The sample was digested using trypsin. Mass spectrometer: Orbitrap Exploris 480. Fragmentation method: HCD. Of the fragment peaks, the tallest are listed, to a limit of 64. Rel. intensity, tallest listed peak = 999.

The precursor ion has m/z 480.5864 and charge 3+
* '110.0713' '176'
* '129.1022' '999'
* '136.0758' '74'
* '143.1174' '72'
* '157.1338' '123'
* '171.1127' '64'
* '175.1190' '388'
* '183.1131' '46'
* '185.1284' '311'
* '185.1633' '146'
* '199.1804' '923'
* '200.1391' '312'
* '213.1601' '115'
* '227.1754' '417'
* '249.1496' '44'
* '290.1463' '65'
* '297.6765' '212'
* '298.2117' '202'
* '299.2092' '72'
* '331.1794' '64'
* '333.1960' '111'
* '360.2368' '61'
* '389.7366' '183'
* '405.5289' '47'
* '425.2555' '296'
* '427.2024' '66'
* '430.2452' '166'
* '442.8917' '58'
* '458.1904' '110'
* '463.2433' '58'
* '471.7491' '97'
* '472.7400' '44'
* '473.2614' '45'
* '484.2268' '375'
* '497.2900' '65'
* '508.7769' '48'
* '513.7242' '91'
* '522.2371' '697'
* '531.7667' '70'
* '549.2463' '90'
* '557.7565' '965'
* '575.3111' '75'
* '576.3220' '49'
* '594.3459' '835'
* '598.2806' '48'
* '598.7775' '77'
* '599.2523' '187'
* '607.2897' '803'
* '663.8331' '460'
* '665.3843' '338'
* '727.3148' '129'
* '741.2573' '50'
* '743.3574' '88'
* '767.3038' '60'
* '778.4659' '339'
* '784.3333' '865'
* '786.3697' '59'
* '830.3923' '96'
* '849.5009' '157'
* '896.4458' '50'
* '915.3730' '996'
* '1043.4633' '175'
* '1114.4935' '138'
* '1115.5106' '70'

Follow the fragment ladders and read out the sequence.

The precursor's neutral mass is 1438.737 Da, given m/z 480.5864 and charge 3+.

The y series goes from the C-terminus, and its starting value is water plus a proton (19.018):
y1 175.1190: +156.1012 = R
y2 290.1463: +115.0273 = D
y3 427.2024: +137.0561 = H
y4 484.2268: +57.0244 = G
y5 599.2523: +115.0255 = D
y6 727.3148: +128.0625 = Q
y7 784.3333: +57.0185 = G
y8 915.3730: +131.0397 = M
y9 1043.4633: +128.0903 = K
From the last y ion up to MH+: 396.28 = a gap of unknown composition

These steps get as far as [gap 396.28]KMGQDGHDR, leaving the gaps open.

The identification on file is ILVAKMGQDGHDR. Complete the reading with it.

Gap 396.28 -> ILVA (396.274)
Total: 1438.735 Da calculated, 1438.737 Da from the precursor.

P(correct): 0.99
Fragment assignments:
- y1 +R, 175.12
- y2 +D, 290.15
- y3 +H, 427.20
- y4 +G, 484.23
- y5 +D, 599.25
- y6 +Q, 727.31
- y7 +G, 784.33
- y8 +M, 915.37
- y8^2, 458.19
- y9 +K, 1043.46
- y9^2, 522.24
- y10^2 +A, 557.76
- y11^2 +V, 607.29
- y12^2 +L, 663.83
- y12^3, 442.89
- b2 +IL, 227.18
- y7-NH3, 767.30
- y9-NH3^2, 513.72
- y10-NH3^2, 549.25
- y11-H2O^2, 598.28
- y11-NH3^2, 598.78
- a2, 199.18
- int VA-CO, 143.12
- int VA, 171.11
- int LV-CO, 185.16
- int AK, 200.14
- int LV, 213.16
- int VAK, 299.21
- int AKM, 331.18
- int VAKM, 430.25
- H immonium, 110.07